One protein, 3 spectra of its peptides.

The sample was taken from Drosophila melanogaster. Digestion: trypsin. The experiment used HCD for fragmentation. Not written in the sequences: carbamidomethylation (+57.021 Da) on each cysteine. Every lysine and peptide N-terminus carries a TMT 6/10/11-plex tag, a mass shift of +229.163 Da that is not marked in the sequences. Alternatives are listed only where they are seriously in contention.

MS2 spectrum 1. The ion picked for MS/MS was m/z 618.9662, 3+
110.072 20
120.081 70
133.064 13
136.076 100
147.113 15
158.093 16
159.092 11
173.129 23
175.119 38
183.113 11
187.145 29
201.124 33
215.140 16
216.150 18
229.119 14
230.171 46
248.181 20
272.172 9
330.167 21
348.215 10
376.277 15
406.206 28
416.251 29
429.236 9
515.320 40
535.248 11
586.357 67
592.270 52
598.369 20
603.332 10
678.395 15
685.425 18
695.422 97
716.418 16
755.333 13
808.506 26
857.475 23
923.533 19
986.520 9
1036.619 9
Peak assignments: 136.076 is immonium Y, 586.357 is b3, 592.270 is y6, 230.171 is intact tag, 515.320 is b2, 175.119 is y1, 416.251 is b1, 406.206 is y4, 857.475 is b6, 685.425 is b4, 158.093 is y1-NH3, 755.333 is y7, 535.248 is y5, 159.092 is immonium W, 986.520 is b7
Proposed peptides:
1. WVAVGDENYGEGSSR (high)

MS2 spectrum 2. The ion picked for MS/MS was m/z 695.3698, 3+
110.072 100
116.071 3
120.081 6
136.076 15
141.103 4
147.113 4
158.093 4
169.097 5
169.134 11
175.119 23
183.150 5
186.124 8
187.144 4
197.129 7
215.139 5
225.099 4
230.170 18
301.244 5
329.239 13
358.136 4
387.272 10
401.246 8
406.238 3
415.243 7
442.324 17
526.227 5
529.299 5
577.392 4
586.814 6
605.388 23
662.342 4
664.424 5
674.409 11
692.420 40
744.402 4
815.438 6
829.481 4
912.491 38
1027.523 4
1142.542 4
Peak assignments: 110.072 is immonium H, 692.420 is b4, 912.491 is y8, 175.119 is y1, 605.388 is b3, 230.170 is intact tag, 442.324 is b2, 136.076 is immonium Y, 329.239 is b1, 674.409 is b4-H2O, 387.272 is y3, 415.243 is b5^2+, 586.814 is b8^2+, 815.438 is y7, 664.424 is a4, 526.227 is internal PANQD, 169.097 is internal PA, 529.299 is b7^2+, 301.244 is a1, 1142.542 is y10, 1027.523 is y9, 577.392 is a3, 744.402 is y6, 141.103 is internal PA-CO, 158.093 is y1-NH3, 358.136 is internal NQD, 225.099 is internal SH, 829.481 is b5, 406.238 is b5-H2O^2+
Proposed peptides:
1. VLYSHLDDPANQDIVR (high)

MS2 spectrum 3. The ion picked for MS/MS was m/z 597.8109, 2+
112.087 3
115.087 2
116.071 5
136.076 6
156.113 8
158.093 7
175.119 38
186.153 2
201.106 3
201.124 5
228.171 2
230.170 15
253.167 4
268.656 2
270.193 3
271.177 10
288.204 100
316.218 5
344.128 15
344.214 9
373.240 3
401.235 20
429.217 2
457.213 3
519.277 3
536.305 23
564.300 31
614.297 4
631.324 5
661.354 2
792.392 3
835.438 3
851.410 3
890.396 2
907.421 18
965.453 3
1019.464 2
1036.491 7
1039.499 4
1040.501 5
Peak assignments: 288.204 is y2, 175.119 is y1, 564.300 is b3, 536.305 is a3, 401.235 is b2, 907.421 is b6, 230.170 is intact tag, 344.128 is internal PMD, 271.177 is y2-NH3, 344.214 is b1, 158.093 is y1-NH3, 136.076 is immonium Y, 631.324 is y5, 316.218 is a1, 614.297 is y5-NH3, 851.410 is y7, 792.392 is b5, 112.087 is immonium R-NH3, 373.240 is a2, 457.213 is internal PMDI, 270.193 is y2-H2O, 661.354 is b4, 890.396 is b6-NH3
Proposed peptides:
1. NGYPMDIR (high)

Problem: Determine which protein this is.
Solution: Aconitate hydratase, mitochondrial (mAcon1, Q9VIE8).

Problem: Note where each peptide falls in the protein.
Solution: VLYSHLDDPANQDIVR (76-91), NGYPMDIR (379-386), WVAVGDENYGEGSSR (665-679).

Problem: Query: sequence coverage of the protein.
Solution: The peptides cover 39 of the 787 residues, i.e. 5%.